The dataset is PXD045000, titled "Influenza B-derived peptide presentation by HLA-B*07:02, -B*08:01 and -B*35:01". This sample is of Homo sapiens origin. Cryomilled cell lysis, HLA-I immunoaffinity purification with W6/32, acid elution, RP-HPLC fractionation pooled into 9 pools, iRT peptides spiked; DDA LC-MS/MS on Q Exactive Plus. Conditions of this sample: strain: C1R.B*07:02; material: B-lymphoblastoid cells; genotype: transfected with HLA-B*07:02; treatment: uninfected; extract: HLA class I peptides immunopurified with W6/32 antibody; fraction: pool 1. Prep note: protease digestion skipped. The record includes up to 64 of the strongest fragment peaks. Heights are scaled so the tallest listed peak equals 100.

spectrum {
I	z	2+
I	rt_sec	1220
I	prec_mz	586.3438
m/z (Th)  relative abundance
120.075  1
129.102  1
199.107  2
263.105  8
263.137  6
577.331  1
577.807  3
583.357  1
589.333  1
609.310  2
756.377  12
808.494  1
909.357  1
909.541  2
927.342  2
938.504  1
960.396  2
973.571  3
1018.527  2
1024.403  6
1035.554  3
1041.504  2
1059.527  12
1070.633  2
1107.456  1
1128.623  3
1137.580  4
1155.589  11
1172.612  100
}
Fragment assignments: 199.11 b2; 263.14 y2; 577.33 parent-H2O²⁺; 583.36 b5; 589.33 y5; 808.49 b7; 909.54 b8; 973.57 y8; 1070.63 y9
Call: TPKQKPKTPF 0.90
PTMs: none
Elemental formula: C55H90N14O14
Theoretical neutral mass: 1170.6761 Da
Mass error: -2.6 ppm
Share of listed intensity explained: 10%
Bond coverage: 5 of 9
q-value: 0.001
Source protein: Pleckstrin homology domain-containing family A member 2 (PLEKHA2, Q9HB19)
Position in protein: 71-80
Taxon: Homo sapiens
Residues whose order the peaks leave open: K3-K5, P6-K7, P9-F10